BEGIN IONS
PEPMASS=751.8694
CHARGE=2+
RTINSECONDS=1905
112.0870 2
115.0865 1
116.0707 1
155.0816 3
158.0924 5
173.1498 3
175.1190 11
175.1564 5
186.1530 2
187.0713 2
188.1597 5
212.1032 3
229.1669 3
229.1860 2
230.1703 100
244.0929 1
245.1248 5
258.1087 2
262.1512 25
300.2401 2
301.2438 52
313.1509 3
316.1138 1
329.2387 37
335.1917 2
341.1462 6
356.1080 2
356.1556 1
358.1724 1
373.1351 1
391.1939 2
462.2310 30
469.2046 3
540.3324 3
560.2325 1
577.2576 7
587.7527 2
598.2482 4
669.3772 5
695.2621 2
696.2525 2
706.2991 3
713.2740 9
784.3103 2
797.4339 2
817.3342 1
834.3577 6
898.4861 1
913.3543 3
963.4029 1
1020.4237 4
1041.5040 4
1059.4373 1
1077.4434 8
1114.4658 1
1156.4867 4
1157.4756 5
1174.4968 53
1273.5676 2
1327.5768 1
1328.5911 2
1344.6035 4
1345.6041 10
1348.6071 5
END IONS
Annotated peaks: {"112.0870": "immonium R-NH3", "155.0816": "PG internal", "158.0924": "y1-NH3", "175.1190": "y1", "187.0713": "GE internal", "212.1032": "PGG internal", "230.1703": "tag ion", "244.0929": "GGE internal", "245.1248": "y2-NH3", "258.1087": "EQ internal", "262.1512": "y2", "301.2438": "a1", "316.1138": "EDA internal", "329.2387": "b1", "341.1462": "PGGE internal", "373.1351": "QED internal", "391.1939": "y3", "462.2310": "y4", "469.2046": "PGGEQ internal", "540.3324": "b4", "560.2325": "y5-NH3", "577.2576": "y5", "587.7527": "y11²⁺", "598.2482": "PGGEQE internal", "669.3772": "b5", "706.2991": "y6", "797.4339": "b6", "817.3342": "y7-NH3", "834.3577": "y7", "963.4029": "y8", "1020.4237": "y9", "1041.5040": "b8", "1059.4373": "y10-H2O", "1077.4434": "y10", "1156.4867": "y11-H2O", "1157.4756": "y11-NH3", "1174.4968": "y11"}
Potential peptides: {"[TMT6plex]-VPGGEQEDAESR": 0.99}
Modifications: a TMT 6/10/11-plex tag on the N-terminus
Theoretical neutral mass: 1501.7212 Da
Precursor mass error: +2.1 ppm
Backbone bonds with an ion: 11 of 11
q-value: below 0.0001
Residues whose order the peaks leave open: none

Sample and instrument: The sample was prepared from Homo sapiens. Sample details: strain: HUDEP2; material: cells; mixed conditions: wild type and HBB knockout. The proteins had been digested by trypsin. Measured on LTQ Orbitrap (HCD).